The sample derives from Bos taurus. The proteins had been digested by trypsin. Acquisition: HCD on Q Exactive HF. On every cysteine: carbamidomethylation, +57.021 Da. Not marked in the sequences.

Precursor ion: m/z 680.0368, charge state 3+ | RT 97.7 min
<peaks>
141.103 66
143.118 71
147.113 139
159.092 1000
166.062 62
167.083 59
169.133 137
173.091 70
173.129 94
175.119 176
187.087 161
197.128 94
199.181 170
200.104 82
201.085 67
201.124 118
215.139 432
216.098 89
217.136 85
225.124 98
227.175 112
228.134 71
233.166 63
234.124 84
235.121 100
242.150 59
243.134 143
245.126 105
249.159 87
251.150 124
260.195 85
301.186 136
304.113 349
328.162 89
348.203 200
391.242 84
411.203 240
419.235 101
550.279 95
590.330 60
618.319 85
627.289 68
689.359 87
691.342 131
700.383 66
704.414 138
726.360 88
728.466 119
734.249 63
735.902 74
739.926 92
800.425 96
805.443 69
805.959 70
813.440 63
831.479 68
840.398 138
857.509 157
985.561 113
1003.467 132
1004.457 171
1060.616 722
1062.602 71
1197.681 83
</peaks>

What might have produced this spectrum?
ELWMAPLHPFLLQSISR
Chance of being right: 99%

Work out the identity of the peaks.
159.092 imm W, 175.119 y1, 215.139 a2, 225.124 b2-H2O, 243.134 b2, 245.126 y2-NH3, 348.203 internal PLH, 411.203 b3-H2O, 590.330 y5, 704.414 y12++, 739.926 y13++, 805.443 y14++, 1060.616 y9, 1197.681 y10